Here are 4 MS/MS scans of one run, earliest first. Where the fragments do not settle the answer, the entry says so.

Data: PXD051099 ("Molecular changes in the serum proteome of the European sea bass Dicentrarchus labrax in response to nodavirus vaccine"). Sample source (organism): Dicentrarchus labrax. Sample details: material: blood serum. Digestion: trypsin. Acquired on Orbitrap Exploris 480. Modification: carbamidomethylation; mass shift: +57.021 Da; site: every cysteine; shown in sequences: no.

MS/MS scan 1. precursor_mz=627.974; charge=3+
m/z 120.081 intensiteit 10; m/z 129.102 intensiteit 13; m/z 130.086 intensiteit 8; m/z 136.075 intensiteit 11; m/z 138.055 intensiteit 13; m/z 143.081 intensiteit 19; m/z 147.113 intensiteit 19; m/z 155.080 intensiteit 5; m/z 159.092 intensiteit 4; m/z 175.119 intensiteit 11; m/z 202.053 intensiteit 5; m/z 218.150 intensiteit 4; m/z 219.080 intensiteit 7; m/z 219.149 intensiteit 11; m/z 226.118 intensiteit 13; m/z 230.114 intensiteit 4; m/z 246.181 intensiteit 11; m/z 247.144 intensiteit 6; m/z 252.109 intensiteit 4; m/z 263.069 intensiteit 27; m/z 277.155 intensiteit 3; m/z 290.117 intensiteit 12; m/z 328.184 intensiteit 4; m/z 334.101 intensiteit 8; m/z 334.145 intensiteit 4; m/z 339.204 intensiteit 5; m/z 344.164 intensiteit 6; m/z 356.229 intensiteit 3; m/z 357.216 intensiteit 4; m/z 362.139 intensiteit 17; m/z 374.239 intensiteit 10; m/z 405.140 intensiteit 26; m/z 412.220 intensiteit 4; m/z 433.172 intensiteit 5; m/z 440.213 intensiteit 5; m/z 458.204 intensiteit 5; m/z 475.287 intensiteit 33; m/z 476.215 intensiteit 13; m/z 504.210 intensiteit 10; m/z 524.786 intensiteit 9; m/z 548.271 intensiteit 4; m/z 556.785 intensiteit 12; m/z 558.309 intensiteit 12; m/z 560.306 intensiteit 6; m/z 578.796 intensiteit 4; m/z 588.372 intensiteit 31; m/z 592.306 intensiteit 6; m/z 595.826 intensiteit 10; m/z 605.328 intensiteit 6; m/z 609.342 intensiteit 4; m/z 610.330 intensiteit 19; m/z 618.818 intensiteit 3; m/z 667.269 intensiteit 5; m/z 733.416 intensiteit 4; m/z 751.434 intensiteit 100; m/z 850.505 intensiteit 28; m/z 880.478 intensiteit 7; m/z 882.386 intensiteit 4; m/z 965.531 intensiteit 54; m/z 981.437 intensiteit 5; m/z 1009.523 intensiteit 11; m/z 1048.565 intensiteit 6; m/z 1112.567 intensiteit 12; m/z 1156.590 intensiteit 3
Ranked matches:
1. KCGLVPVM[+15.9949]VEQYDEAK	80%
Peak labels:
m/z 120.081 intensiteit 10 [?]; m/z 129.102 intensiteit 13 [y1-H2O]; m/z 130.086 intensiteit 8 [y1-NH3]; m/z 136.075 intensiteit 11 [immonium Y]; m/z 138.055 intensiteit 13 [?]; m/z 143.081 intensiteit 19 [?]; m/z 147.113 intensiteit 19 [y1]; m/z 155.080 intensiteit 5 [?]; m/z 159.092 intensiteit 4 [?]; m/z 175.119 intensiteit 11 [?]; m/z 202.053 intensiteit 5 [?]; m/z 218.150 intensiteit 4 [y2]; m/z 219.080 intensiteit 7 [?]; m/z 219.149 intensiteit 11 [?]; m/z 226.118 intensiteit 13 [?]; m/z 230.114 intensiteit 4 [?]; m/z 246.181 intensiteit 11 [?]; m/z 247.144 intensiteit 6 [?]; m/z 252.109 intensiteit 4 [?]; m/z 263.069 intensiteit 27 [?]; m/z 277.155 intensiteit 3 [?]; m/z 290.117 intensiteit 12 [?]; m/z 328.184 intensiteit 4 [b6^2+]; m/z 334.101 intensiteit 8 [?]; m/z 334.145 intensiteit 4 [?]; m/z 339.204 intensiteit 5 [?]; m/z 344.164 intensiteit 6 [?]; m/z 356.229 intensiteit 3 [?]; m/z 357.216 intensiteit 4 [?]; m/z 362.139 intensiteit 17 [?]; m/z 374.239 intensiteit 10 [?]; m/z 405.140 intensiteit 26 [?]; m/z 412.220 intensiteit 4 [?]; m/z 433.172 intensiteit 5 [?]; m/z 440.213 intensiteit 5 [?]; m/z 458.204 intensiteit 5 [?]; m/z 475.287 intensiteit 33 [?]; m/z 476.215 intensiteit 13 [?]; m/z 504.210 intensiteit 10 [?]; m/z 524.786 intensiteit 9 [?]; m/z 548.271 intensiteit 4 [?]; m/z 556.785 intensiteit 12 [b10-NH3^2+]; m/z 558.309 intensiteit 12 [b5]; m/z 560.306 intensiteit 6 [?]; m/z 578.796 intensiteit 4 [?]; m/z 588.372 intensiteit 31 [?]; m/z 592.306 intensiteit 6 [?]; m/z 595.826 intensiteit 10 [?]; m/z 605.328 intensiteit 6 [?]; m/z 609.342 intensiteit 4 [?]; m/z 610.330 intensiteit 19 [?]; m/z 618.818 intensiteit 3 [?]; m/z 667.269 intensiteit 5 [?]; m/z 733.416 intensiteit 4 [?]; m/z 751.434 intensiteit 100 [?]; m/z 850.505 intensiteit 28 [?]; m/z 880.478 intensiteit 7 [?]; m/z 882.386 intensiteit 4 [y7]; m/z 965.531 intensiteit 54 [?]; m/z 981.437 intensiteit 5 [?]; m/z 1009.523 intensiteit 11 [?]; m/z 1048.565 intensiteit 6 [?]; m/z 1112.567 intensiteit 12 [?]; m/z 1156.590 intensiteit 3 [?]

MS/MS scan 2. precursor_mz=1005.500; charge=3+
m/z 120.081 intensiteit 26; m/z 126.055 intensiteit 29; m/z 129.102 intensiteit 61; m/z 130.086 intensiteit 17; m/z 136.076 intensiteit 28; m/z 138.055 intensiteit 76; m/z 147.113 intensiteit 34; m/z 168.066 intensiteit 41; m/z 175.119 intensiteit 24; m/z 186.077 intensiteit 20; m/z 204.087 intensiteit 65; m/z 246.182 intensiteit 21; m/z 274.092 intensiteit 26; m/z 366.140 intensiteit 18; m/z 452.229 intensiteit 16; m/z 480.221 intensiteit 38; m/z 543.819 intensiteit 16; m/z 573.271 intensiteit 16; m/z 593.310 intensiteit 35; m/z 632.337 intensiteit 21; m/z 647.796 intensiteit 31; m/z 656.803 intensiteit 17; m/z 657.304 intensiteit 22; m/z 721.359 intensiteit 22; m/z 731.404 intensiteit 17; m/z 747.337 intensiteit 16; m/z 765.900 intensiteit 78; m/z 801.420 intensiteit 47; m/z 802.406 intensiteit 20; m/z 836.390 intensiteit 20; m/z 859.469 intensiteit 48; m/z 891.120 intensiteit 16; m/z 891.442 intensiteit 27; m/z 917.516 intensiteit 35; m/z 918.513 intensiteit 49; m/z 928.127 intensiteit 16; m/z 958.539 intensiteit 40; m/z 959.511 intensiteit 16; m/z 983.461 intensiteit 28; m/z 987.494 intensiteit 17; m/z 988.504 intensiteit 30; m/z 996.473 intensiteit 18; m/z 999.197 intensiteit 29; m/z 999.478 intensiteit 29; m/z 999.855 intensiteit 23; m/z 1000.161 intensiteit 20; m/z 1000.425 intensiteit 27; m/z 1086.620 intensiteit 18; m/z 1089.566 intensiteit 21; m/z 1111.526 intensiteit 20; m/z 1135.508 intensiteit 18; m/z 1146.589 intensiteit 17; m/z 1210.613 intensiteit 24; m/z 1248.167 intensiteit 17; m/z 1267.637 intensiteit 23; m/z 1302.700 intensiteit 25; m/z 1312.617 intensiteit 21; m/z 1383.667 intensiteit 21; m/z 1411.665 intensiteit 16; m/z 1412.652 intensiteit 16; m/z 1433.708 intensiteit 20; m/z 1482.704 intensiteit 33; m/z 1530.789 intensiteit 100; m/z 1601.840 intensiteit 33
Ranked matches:
1. VDQHLQDFQNSVAPMTDKVQVELSQR with an M+2 precursor	99%
Peak labels:
m/z 120.081 intensiteit 26 [immonium F]; m/z 126.055 intensiteit 29 [?]; m/z 129.102 intensiteit 61 [?]; m/z 130.086 intensiteit 17 [?]; m/z 136.076 intensiteit 28 [?]; m/z 138.055 intensiteit 76 [?]; m/z 147.113 intensiteit 34 [?]; m/z 168.066 intensiteit 41 [?]; m/z 175.119 intensiteit 24 [y1]; m/z 186.077 intensiteit 20 [?]; m/z 204.087 intensiteit 65 [?]; m/z 246.182 intensiteit 21 [?]; m/z 274.092 intensiteit 26 [?]; m/z 366.140 intensiteit 18 [?]; m/z 452.229 intensiteit 16 [a4]; m/z 480.221 intensiteit 38 [b4]; m/z 543.819 intensiteit 16 [y9^2+]; m/z 573.271 intensiteit 16 [internal PMTDK]; m/z 593.310 intensiteit 35 [b5]; m/z 632.337 intensiteit 21 [y5]; m/z 647.796 intensiteit 31 [b11-H2O^2+]; m/z 656.803 intensiteit 17 [b11^2+]; m/z 657.304 intensiteit 22 [b11^2+ isotope]; m/z 721.359 intensiteit 22 [b6]; m/z 731.404 intensiteit 17 [y6]; m/z 747.337 intensiteit 16 [?]; m/z 765.900 intensiteit 78 [y13^2+]; m/z 801.420 intensiteit 47 [y14^2+]; m/z 802.406 intensiteit 20 [?]; m/z 836.390 intensiteit 20 [b7]; m/z 859.469 intensiteit 48 [y7]; m/z 891.120 intensiteit 16 [?]; m/z 891.442 intensiteit 27 [?]; m/z 917.516 intensiteit 35 [?]; m/z 918.513 intensiteit 49 [?]; m/z 928.127 intensiteit 16 [?]; m/z 958.539 intensiteit 40 [y8]; m/z 959.511 intensiteit 16 [?]; m/z 983.461 intensiteit 28 [b8]; m/z 987.494 intensiteit 17 [?]; m/z 988.504 intensiteit 30 [?]; m/z 996.473 intensiteit 18 [?]; m/z 999.197 intensiteit 29 [?]; m/z 999.478 intensiteit 29 [?]; m/z 999.855 intensiteit 23 [?]; m/z 1000.161 intensiteit 20 [?]; m/z 1000.425 intensiteit 27 [?]; m/z 1086.620 intensiteit 18 [y9]; m/z 1089.566 intensiteit 21 [?]; m/z 1111.526 intensiteit 20 [b9]; m/z 1135.508 intensiteit 18 [?]; m/z 1146.589 intensiteit 17 [y20^2+]; m/z 1210.613 intensiteit 24 [y21^2+]; m/z 1248.167 intensiteit 17 [?]; m/z 1267.637 intensiteit 23 [?]; m/z 1302.700 intensiteit 25 [y11]; m/z 1312.617 intensiteit 21 [b11]; m/z 1383.667 intensiteit 21 [a12]; m/z 1411.665 intensiteit 16 [b12]; m/z 1412.652 intensiteit 16 [?]; m/z 1433.708 intensiteit 20 [?]; m/z 1482.704 intensiteit 33 [b13]; m/z 1530.789 intensiteit 100 [y13]; m/z 1601.840 intensiteit 33 [y14]

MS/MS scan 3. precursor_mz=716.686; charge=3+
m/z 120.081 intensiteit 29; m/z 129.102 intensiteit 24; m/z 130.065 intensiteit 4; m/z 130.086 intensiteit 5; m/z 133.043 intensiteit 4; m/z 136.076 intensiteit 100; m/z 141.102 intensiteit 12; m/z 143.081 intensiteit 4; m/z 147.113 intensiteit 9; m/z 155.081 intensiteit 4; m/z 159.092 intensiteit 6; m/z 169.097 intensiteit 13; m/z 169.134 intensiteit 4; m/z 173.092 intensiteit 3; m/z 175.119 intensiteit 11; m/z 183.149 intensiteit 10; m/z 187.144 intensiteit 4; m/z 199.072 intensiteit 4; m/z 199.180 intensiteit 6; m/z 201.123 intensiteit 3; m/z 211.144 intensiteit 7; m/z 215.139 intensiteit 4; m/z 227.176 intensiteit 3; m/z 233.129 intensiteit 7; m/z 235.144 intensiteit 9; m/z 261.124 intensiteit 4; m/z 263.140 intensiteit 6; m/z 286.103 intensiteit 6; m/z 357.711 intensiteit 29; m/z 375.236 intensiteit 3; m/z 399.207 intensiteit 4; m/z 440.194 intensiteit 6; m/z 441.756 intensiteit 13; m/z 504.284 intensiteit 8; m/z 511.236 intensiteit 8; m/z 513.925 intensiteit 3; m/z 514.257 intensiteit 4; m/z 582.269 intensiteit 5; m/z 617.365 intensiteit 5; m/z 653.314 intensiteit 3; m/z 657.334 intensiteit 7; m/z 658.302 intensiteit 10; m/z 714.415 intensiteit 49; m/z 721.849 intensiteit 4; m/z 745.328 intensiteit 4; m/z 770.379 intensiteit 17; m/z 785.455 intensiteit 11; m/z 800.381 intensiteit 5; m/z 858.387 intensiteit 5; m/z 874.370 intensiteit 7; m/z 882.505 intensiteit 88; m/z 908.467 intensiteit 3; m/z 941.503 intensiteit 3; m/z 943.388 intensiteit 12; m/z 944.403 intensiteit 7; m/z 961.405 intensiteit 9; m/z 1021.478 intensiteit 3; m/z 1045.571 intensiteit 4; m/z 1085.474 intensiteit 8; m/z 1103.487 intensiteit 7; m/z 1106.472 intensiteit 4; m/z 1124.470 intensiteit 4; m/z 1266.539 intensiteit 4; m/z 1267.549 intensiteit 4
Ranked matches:
1. AAPGPGM[+15.9949]AFAESYPAPIETVR	35%
2. AAPGP[+15.9949]GMAFAESYPAPIETVR	30%
3. AAP[+15.9949]GPGMAFAESYPAPIETVR	30%
Peak labels, assuming the first:
m/z 120.081 intensiteit 29 [immonium F]; m/z 129.102 intensiteit 24 [?]; m/z 130.065 intensiteit 4 [?]; m/z 130.086 intensiteit 5 [?]; m/z 133.043 intensiteit 4 [?]; m/z 136.076 intensiteit 100 [immonium Y]; m/z 141.102 intensiteit 12 [internal AP-CO]; m/z 143.081 intensiteit 4 [b2]; m/z 147.113 intensiteit 9 [?]; m/z 155.081 intensiteit 4 [internal PG]; m/z 159.092 intensiteit 6 [?]; m/z 169.097 intensiteit 13 [internal AP]; m/z 169.134 intensiteit 4 [?]; m/z 173.092 intensiteit 3 [?]; m/z 175.119 intensiteit 11 [y1]; m/z 183.149 intensiteit 10 [internal PI-CO]; m/z 187.144 intensiteit 4 [?]; m/z 199.072 intensiteit 4 [?]; m/z 199.180 intensiteit 6 [?]; m/z 201.123 intensiteit 3 [internal TV]; m/z 211.144 intensiteit 7 [internal PI]; m/z 215.139 intensiteit 4 [?]; m/z 227.176 intensiteit 3 [?]; m/z 233.129 intensiteit 7 [internal YP-CO]; m/z 235.144 intensiteit 9 [?]; m/z 261.124 intensiteit 4 [internal YP]; m/z 263.140 intensiteit 6 [?]; m/z 286.103 intensiteit 6 [?]; m/z 357.711 intensiteit 29 [y6^2+]; m/z 375.236 intensiteit 3 [y3]; m/z 399.207 intensiteit 4 [?]; m/z 440.194 intensiteit 6 [?]; m/z 441.756 intensiteit 13 [y8^2+]; m/z 504.284 intensiteit 8 [y4]; m/z 511.236 intensiteit 8 [?]; m/z 513.925 intensiteit 3 [?]; m/z 514.257 intensiteit 4 [?]; m/z 582.269 intensiteit 5 [?]; m/z 617.365 intensiteit 5 [y5]; m/z 653.314 intensiteit 3 [?]; m/z 657.334 intensiteit 7 [?]; m/z 658.302 intensiteit 10 [?]; m/z 714.415 intensiteit 49 [y6]; m/z 721.849 intensiteit 4 [?]; m/z 745.328 intensiteit 4 [?]; m/z 770.379 intensiteit 17 [?]; m/z 785.455 intensiteit 11 [y7]; m/z 800.381 intensiteit 5 [?]; m/z 858.387 intensiteit 5 [?]; m/z 874.370 intensiteit 7 [?]; m/z 882.505 intensiteit 88 [y8]; m/z 908.467 intensiteit 3 [?]; m/z 941.503 intensiteit 3 [?]; m/z 943.388 intensiteit 12 [?]; m/z 944.403 intensiteit 7 [?]; m/z 961.405 intensiteit 9 [?]; m/z 1021.478 intensiteit 3 [?]; m/z 1045.571 intensiteit 4 [y9]; m/z 1085.474 intensiteit 8 [b12-H2O]; m/z 1103.487 intensiteit 7 [b12]; m/z 1106.472 intensiteit 4 [?]; m/z 1124.470 intensiteit 4 [?]; m/z 1266.539 intensiteit 4 [b13]; m/z 1267.549 intensiteit 4 [b13 isotope]

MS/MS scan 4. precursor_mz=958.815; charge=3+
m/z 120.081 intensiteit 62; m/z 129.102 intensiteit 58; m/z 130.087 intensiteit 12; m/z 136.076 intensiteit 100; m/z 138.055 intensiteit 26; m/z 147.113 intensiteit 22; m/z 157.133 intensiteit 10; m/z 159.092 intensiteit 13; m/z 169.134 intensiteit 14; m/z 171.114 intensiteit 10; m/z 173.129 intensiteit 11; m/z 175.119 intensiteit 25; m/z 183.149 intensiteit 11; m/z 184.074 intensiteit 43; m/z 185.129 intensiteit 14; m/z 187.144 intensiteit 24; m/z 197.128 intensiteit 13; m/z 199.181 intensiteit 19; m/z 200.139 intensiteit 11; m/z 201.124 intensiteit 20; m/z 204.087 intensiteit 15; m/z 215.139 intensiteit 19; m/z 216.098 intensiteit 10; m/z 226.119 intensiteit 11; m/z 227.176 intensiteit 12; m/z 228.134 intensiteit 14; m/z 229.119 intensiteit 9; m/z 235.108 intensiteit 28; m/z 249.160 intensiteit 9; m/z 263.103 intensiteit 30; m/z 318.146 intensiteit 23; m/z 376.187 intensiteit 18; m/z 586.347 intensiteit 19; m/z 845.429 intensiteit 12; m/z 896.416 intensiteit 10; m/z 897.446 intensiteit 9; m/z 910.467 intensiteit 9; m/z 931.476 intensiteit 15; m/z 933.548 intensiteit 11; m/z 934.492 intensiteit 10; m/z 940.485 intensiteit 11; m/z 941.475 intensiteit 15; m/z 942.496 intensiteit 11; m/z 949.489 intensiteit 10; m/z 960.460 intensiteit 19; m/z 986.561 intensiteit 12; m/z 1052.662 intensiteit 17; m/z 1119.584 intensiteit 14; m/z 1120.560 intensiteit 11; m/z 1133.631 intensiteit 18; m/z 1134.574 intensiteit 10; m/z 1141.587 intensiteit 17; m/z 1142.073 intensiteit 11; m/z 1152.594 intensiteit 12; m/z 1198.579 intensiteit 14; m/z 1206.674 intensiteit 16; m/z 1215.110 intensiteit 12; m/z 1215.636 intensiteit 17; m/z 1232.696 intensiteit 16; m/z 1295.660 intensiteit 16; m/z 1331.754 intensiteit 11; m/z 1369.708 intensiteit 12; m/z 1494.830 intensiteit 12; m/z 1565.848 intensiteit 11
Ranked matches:
1. DFIIM[+15.9949]SSSLAYLFSHTLEESPQLTK with an M+1 precursor	90%
Peak labels:
m/z 120.081 intensiteit 62 [immonium F]; m/z 129.102 intensiteit 58 [y1-H2O]; m/z 130.087 intensiteit 12 [y1-NH3]; m/z 136.076 intensiteit 100 [immonium Y]; m/z 138.055 intensiteit 26 [?]; m/z 147.113 intensiteit 22 [y1]; m/z 157.133 intensiteit 10 [?]; m/z 159.092 intensiteit 13 [?]; m/z 169.134 intensiteit 14 [?]; m/z 171.114 intensiteit 10 [?]; m/z 173.129 intensiteit 11 [?]; m/z 175.119 intensiteit 25 [?]; m/z 183.149 intensiteit 11 [?]; m/z 184.074 intensiteit 43 [?]; m/z 185.129 intensiteit 14 [?]; m/z 187.144 intensiteit 24 [?]; m/z 197.128 intensiteit 13 [?]; m/z 199.181 intensiteit 19 [?]; m/z 200.139 intensiteit 11 [?]; m/z 201.124 intensiteit 20 [?]; m/z 204.087 intensiteit 15 [?]; m/z 215.139 intensiteit 19 [?]; m/z 216.098 intensiteit 10 [?]; m/z 226.119 intensiteit 11 [?]; m/z 227.176 intensiteit 12 [?]; m/z 228.134 intensiteit 14 [?]; m/z 229.119 intensiteit 9 [?]; m/z 235.108 intensiteit 28 [a2]; m/z 249.160 intensiteit 9 [?]; m/z 263.103 intensiteit 30 [b2]; m/z 318.146 intensiteit 23 [?]; m/z 376.187 intensiteit 18 [b3]; m/z 586.347 intensiteit 19 [?]; m/z 845.429 intensiteit 12 [?]; m/z 896.416 intensiteit 10 [?]; m/z 897.446 intensiteit 9 [?]; m/z 910.467 intensiteit 9 [?]; m/z 931.476 intensiteit 15 [y8]; m/z 933.548 intensiteit 11 [?]; m/z 934.492 intensiteit 10 [?]; m/z 940.485 intensiteit 11 [?]; m/z 941.475 intensiteit 15 [?]; m/z 942.496 intensiteit 11 [?]; m/z 949.489 intensiteit 10 [?]; m/z 960.460 intensiteit 19 [?]; m/z 986.561 intensiteit 12 [?]; m/z 1052.662 intensiteit 17 [?]; m/z 1119.584 intensiteit 14 [y20^2+]; m/z 1120.560 intensiteit 11 [?]; m/z 1133.631 intensiteit 18 [?]; m/z 1134.574 intensiteit 10 [?]; m/z 1141.587 intensiteit 17 [?]; m/z 1142.073 intensiteit 11 [?]; m/z 1152.594 intensiteit 12 [?]; m/z 1198.579 intensiteit 14 [?]; m/z 1206.674 intensiteit 16 [?]; m/z 1215.110 intensiteit 12 [?]; m/z 1215.636 intensiteit 17 [?]; m/z 1232.696 intensiteit 16 [?]; m/z 1295.660 intensiteit 16 [?]; m/z 1331.754 intensiteit 11 [?]; m/z 1369.708 intensiteit 12 [y12]; m/z 1494.830 intensiteit 12 [?]; m/z 1565.848 intensiteit 11 [?]